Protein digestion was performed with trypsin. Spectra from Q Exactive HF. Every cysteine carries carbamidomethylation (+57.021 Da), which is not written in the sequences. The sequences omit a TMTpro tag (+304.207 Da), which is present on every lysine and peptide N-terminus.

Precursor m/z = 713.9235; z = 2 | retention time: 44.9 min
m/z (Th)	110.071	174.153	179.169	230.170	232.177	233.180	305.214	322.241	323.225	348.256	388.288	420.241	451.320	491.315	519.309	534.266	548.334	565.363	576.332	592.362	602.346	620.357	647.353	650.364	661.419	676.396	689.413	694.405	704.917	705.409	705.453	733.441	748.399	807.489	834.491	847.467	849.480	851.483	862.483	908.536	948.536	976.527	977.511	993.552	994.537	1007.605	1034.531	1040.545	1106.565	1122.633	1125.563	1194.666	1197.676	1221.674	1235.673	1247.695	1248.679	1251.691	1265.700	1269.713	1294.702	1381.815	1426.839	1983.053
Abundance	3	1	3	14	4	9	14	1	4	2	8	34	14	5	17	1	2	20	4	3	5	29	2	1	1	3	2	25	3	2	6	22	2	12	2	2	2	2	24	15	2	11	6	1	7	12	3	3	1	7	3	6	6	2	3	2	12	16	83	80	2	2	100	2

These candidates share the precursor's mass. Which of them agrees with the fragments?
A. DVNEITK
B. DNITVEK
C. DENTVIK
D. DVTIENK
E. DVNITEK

D fits best.

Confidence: confident
Interpreted peaks:
  1426.839 parent+
  420.241 b1+
  620.357 b3+
  694.405 y3+
  862.483 b5+
  733.441 b4+
  565.363 y2+
  519.309 b2+
  908.536 y5+
  451.320 y1+
  305.214 intact tag
  807.489 y4+
  1007.605 y6+
  976.527 b6+
  491.315 a2+
  602.346 b3-H2O+
  676.396 y3-H2O+
  704.917 parent-H2O++
  592.362 a3+
  834.491 a5+
  705.409 parent-NH3++
  948.536 a6+
  548.334 y2-NH3+